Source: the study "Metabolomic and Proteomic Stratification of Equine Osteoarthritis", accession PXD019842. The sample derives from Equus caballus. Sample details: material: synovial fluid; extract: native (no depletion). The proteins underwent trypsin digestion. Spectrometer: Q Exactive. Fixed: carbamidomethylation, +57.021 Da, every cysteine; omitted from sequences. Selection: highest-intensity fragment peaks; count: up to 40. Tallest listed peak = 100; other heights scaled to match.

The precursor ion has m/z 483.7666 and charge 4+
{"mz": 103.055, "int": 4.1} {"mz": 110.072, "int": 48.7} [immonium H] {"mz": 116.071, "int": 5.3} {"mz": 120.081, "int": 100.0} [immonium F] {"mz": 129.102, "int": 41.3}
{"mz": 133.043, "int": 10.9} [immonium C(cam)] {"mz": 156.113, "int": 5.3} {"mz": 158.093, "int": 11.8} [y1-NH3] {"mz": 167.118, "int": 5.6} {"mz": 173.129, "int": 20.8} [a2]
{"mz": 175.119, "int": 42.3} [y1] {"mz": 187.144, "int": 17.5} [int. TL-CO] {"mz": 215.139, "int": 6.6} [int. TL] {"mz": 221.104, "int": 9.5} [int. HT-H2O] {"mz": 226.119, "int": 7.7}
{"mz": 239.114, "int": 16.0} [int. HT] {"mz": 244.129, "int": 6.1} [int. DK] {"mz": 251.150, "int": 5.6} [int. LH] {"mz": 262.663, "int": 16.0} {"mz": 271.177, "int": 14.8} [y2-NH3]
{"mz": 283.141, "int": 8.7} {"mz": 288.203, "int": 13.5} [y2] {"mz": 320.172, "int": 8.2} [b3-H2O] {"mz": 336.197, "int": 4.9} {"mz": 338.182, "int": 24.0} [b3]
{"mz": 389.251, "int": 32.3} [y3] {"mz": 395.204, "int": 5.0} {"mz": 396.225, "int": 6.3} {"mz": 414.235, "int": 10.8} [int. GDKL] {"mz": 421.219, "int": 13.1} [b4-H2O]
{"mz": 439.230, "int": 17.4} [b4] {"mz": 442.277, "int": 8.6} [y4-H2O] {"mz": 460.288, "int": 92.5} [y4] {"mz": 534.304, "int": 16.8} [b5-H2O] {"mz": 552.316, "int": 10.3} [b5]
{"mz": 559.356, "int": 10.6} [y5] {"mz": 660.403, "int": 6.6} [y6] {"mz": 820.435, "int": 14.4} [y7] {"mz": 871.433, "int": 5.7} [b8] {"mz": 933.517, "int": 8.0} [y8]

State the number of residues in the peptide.
17 residues long.

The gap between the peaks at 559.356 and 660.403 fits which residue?
The match is threonine (T): gap 101.047, residue mass 101.048.

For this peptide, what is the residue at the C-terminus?
Arginine (R).

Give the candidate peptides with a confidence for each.
SLHTLFGDKLCTVATLR [very strong]

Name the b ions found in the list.
b3, b4, b5 and b8.

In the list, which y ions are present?
y1, y2, y3, y4, y5, y6, y7 and y8.

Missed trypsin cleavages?
1 skipped, after K9.

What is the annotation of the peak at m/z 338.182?
The ion b3 accounts for m/z 338.182: the first 3 residues (SLH), charge 1+.